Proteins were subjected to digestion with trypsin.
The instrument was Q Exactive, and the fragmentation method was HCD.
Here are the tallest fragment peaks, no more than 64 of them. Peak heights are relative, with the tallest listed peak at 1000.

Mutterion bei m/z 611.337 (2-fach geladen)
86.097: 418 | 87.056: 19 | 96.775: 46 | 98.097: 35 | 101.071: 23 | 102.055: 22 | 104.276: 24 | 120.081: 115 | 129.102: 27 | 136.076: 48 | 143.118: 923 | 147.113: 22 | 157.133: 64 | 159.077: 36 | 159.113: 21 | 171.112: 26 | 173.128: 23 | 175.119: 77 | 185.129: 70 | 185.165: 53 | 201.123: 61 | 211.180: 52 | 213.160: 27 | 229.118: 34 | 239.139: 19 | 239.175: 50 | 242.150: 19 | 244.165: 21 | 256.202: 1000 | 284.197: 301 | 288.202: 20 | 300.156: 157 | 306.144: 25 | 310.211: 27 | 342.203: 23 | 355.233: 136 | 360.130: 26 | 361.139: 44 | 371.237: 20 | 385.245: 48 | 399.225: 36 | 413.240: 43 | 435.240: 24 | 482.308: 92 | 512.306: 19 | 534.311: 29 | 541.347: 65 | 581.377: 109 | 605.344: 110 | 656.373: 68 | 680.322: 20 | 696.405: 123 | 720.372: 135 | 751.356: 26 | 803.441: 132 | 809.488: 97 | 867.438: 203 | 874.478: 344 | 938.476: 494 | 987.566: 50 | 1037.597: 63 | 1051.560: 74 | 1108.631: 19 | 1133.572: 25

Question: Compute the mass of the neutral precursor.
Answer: Take the m/z, subtract 1.00728, multiply what remains by 2, and you get 1220.659 Da.

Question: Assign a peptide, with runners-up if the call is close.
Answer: [Carbamidomethyl]-LLAFDAVM[Oxidation]LR
Conf.: 85%
Other candidates: anything else 15%

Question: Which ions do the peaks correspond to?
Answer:
- 86.097: L/I immonium
- 120.081: F immonium
- 143.118: a1
- 157.133: LA-CO internal
- 171.112: b1
- 175.119: y1
- 185.129: LA internal
- 256.202: a2
- 284.197: b2
- 288.202: y2
- 355.233: b3
- 371.237: y3-CH4SO
- 435.240: y3
- 534.311: y4
- 541.347: y5-CH4SO
- 605.344: y5
- 656.373: y6-CH4SO
- 720.372: y6
- 803.441: y7-CH4SO
- 867.438: y7
- 874.478: y8-CH4SO
- 938.476: y8
- 987.566: y9-CH4SO
- 1051.560: y9

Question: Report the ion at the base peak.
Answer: The signal at m/z 256.202 is annotated a2: the first 2 residues (LL), charge 1+, minus CO.

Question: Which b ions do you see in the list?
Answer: b1, b2 and b3.

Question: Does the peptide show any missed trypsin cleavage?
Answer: No.